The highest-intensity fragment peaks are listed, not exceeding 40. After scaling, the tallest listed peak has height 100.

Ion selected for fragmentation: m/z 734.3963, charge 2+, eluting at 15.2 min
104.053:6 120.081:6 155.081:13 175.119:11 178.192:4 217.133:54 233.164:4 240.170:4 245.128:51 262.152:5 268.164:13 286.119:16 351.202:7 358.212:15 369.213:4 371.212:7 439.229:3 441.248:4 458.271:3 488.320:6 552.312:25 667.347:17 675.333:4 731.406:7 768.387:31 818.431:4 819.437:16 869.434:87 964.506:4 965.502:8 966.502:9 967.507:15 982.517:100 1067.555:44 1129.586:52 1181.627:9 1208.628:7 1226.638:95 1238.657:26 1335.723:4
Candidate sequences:
  AGIPFLTTDLTYR | confident
Modified residues: none | Formula: C68H106N16O20 | Calculated mass: 1466.7769 Da | Mass error: +0.8 ppm | Intensity explained: 70% | Backbone bonds with an ion: 8 of 12 | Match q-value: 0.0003 | Precursor neutral mass: 1466.778 Da | Residues whose order the peaks leave open: A1-I3, T8-D9, T11-Y12
Annotated peaks: 120.081: immonium F; 175.119: y1+; 217.133: int. PF-CO; 245.128: int. PF; 268.164: int. GIP; 358.212: int. IPF; 439.229: y3+; 552.312: y4+; 675.333: int. PFLTTD; 768.387: y6+; 869.434: y7+; 964.506: y8-H2O+; 982.517: y8+; 1129.586: y9+; 1208.628: y10-H2O+; 1226.638: y10+

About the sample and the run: For digestion, trypsin was used. The instrument was Orbitrap Fusion Lumos.